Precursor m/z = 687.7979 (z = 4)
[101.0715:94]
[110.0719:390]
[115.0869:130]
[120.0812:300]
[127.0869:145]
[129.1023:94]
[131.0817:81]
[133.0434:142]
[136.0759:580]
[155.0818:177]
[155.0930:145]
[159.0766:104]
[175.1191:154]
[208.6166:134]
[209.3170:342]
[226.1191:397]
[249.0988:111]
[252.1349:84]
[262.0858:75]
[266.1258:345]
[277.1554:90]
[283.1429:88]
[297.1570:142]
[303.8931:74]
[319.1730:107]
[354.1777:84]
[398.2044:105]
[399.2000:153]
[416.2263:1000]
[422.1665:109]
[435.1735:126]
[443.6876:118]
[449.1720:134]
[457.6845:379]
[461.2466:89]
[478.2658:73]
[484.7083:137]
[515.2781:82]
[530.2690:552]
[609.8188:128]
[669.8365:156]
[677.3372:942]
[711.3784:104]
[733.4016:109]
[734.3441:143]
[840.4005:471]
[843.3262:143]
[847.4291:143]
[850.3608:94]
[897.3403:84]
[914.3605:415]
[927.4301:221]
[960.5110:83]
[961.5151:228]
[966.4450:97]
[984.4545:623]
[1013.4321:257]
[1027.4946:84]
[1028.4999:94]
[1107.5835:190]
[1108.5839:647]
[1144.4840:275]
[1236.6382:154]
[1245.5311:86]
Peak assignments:
y4 416.2263
y6 677.3372
y9 984.4545
Imm-Y 136.0759
y5 530.2690
y7 840.4005
b8 914.3605
Imm-H 110.0719
b8(2+) 457.6845
Imm-F 120.0812
y10 1144.4840
b9 1013.4321
y8 927.4301
int. PG 155.0818
y1 175.1191
y4-17 399.2000
int. PG-28 127.0869
b7 843.3262
Imm-C(cam) 133.0434
y4(2+) 208.6166
b8-17(2+) 449.1720
b7(2+) 422.1665
y3 319.1730
int. SA 159.0766
y9-18 966.4450
b8-64 850.3608
y11 1245.5311
b8-17 897.3403
int. SA-28 131.0817
int. TC(cam) 262.0858
First choice: INHM(ox)C(cam)GNAVSAGTSSTC(cam)GSYFNPGSR - secure, 99%
PTMs: oxidation on M4, carbamidomethylation on C5 and carbamidomethylation on C17
Formula: C110H170N36O41S3
Calculated mass: 2747.1486 Da
Order not shown by the fragments: I1-N7, S10-S15, G24-S25

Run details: The sample is from Homo sapiens. Recorded for this sample: material: stimulated saliva; extract: LysC and trypsin digest; method: nano-LC C18 reversed phase, Q Exactive HF, top12 DDA HCD. Ion dissociation was performed by HCD.